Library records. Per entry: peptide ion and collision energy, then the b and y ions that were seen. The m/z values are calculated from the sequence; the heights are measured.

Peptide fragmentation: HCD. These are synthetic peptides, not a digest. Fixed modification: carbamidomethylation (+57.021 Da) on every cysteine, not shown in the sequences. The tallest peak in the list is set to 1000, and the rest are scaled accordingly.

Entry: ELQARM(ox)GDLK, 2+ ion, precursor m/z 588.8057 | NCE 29
<pre>
147.113 [290] [y1]
243.134 [40] [b2]
260.197 [1000] [y2]
371.193 [30] [b3]
432.245 [20] [y4]
467.742 [100] [y8^2]
524.284 [110] [y9^2]
579.281 [30] [y5]
598.331 [30] [b5]
735.382 [30] [y6]
806.419 [90] [y7]
917.415 [790] [b8]
934.477 [90] [y8]
1030.499 [180] [b9]
</pre>

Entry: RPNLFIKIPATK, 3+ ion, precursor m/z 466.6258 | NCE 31
<pre>
147.113 [634] [y1]
208.629 [70] [y4^2]
248.160 [211] [y2]
314.682 [28] [b5^2]
319.198 [56] [y3]
329.218 [70] [y6^2]
368.204 [183] [b3]
385.760 [42] [y7^2]
416.250 [1000] [y4]
435.271 [28] [b7^2]
459.295 [14] [y8^2]
481.288 [549] [b4]
491.813 [296] [b8^2]
529.334 [310] [y5]
540.340 [28] [b9^2]
575.858 [85] [b10^2]
626.382 [42] [b11^2]
628.357 [521] [b5]
657.429 [268] [y6]
741.441 [451] [b6]
770.513 [127] [y7]
869.536 [141] [b7]
982.620 [70] [b8]
</pre>

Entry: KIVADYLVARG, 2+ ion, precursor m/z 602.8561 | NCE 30
<pre>
232.140 [20] [y2]
242.186 [150] [b2]
303.178 [50] [y3]
341.255 [120] [b3]
402.246 [60] [y4]
412.292 [40] [b4]
515.330 [80] [y5]
527.319 [50] [b5]
565.340 [30] [b10^2]
678.393 [260] [y6]
690.382 [20] [b6]
793.420 [240] [y7]
803.466 [20] [b7]
864.457 [520] [y8]
902.535 [10] [b8]
963.526 [1000] [y9]
1076.610 [280] [y10]
</pre>

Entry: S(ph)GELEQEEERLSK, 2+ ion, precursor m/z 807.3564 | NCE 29
<pre>
147.113 [210] [y1]
225.027 [80] [b2]
234.145 [320] [y2]
347.229 [170] [y3]
354.070 [540] [b3]
503.330 [200] [y4]
574.283 [210] [y9^2]
596.196 [80] [b5]
630.825 [1000] [y10^2]
632.373 [170] [y5]
695.346 [150] [y11^2]
723.857 [860] [y12^2]
761.415 [250] [y6]
890.458 [370] [y7]
1018.516 [690] [y8]
1147.559 [510] [y9]
1260.643 [230] [y10]
</pre>

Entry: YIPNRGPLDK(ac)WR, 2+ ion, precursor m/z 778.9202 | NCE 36
<pre>
175.119 [560] [y1]
361.198 [80] [y2]
531.304 [1000] [y3]
640.847 [460] [y10^2]
644.352 [80] [b5]
646.331 [60] [y4]
856.468 [220] [y6]
913.489 [470] [y7]
1026.537 [720] [b9]
</pre>

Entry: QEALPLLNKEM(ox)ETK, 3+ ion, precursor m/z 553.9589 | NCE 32
<pre>
147.113 [110] [y1]
248.160 [190] [y2]
258.108 [50] [b2]
329.146 [40] [b3]
377.203 [20] [y3]
391.192 [30] [y6^2]
442.230 [30] [b4]
448.213 [60] [y7^2]
504.755 [120] [y8^2]
524.238 [60] [y4]
539.282 [20] [b5]
561.297 [110] [y9^2]
568.819 [20] [b10^2]
609.824 [1000] [y10^2]
652.366 [20] [b6]
653.281 [120] [y5]
666.366 [70] [y11^2]
701.884 [70] [y12^2]
766.405 [20] [y13^2]
781.376 [80] [y6]
895.419 [180] [y7]
1008.503 [150] [y8]
1121.587 [30] [y9]
1218.640 [30] [y10]
</pre>

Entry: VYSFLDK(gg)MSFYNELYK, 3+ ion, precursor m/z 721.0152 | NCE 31
<pre>
147.113 [200] [y1]
263.139 [600] [b2]
310.176 [340] [y2]
350.171 [140] [b3]
415.208 [30] [y6^2]
423.260 [160] [y3]
552.303 [130] [y4]
610.324 [20] [b5]
666.346 [330] [y5]
718.848 [200] [y10^2]
725.350 [40] [b6]
748.350 [20] [b11^2]
776.361 [300] [y11^2]
829.409 [580] [y6]
832.903 [270] [y12^2]
906.437 [140] [y13^2]
949.953 [440] [y14^2]
967.488 [60] [b7]
976.477 [420] [y7]
1031.485 [170] [y15^2]
1063.510 [1000] [y8]
1185.561 [20] [b9]
1194.550 [520] [y9]
1436.688 [90] [y10]
1551.715 [120] [y11]
</pre>

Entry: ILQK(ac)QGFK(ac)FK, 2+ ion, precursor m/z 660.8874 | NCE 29
<pre>
147.113 [10] [y1]
227.175 [390] [b2]
355.234 [290] [b3]
398.721 [20] [y6^2]
464.287 [580] [y3]
483.774 [150] [y7^2]
525.340 [250] [b4]
547.803 [410] [y8^2]
604.345 [240] [y9^2]
611.355 [210] [y4]
653.398 [110] [b5]
668.377 [1000] [y5]
710.420 [50] [b6]
796.435 [490] [y6]
857.488 [100] [b7]
966.541 [830] [y7]
1094.599 [390] [y8]
1207.683 [100] [y9]
</pre>

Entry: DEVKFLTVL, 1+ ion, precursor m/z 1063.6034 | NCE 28
<pre>
245.077 [330] [b2]
332.218 [20] [y3]
344.145 [370] [b3]
472.240 [250] [b4]
592.370 [40] [y5]
619.309 [970] [b5]
720.465 [270] [y6]
732.393 [1000] [b6]
833.440 [540] [b7]
932.509 [860] [b8]
948.576 [40] [y8]
</pre>

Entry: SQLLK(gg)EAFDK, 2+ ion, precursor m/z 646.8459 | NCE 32
<pre>
147.113 [100] [y1]
216.098 [1000] [b2]
262.140 [140] [y2]
329.182 [340] [b3]
409.208 [160] [y3]
442.266 [50] [b4]
480.245 [210] [y4]
482.759 [50] [y7^2]
539.301 [110] [y8^2]
603.330 [20] [y9^2]
609.288 [320] [y5]
684.404 [30] [b5]
851.426 [600] [y6]
884.484 [20] [b7]
964.510 [660] [y7]
1031.552 [20] [b8]
1077.594 [720] [y8]
</pre>

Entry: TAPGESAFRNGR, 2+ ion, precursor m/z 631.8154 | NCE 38
<pre>
173.092 [80] [b2]
175.119 [120] [y1]
232.140 [30] [y2]
346.183 [60] [y3]
360.699 [10] [y6^2]
404.215 [210] [y7^2]
468.736 [20] [y8^2]
497.247 [30] [y9^2]
502.284 [20] [y4]
516.249 [30] [b10^2]
545.773 [1000] [y10^2]
581.292 [160] [y11^2]
614.278 [20] [b7]
807.422 [40] [y7]
917.448 [40] [b9]
993.486 [30] [y9]
1031.490 [30] [b10]
1088.512 [30] [b11]
1090.539 [60] [y10]
</pre>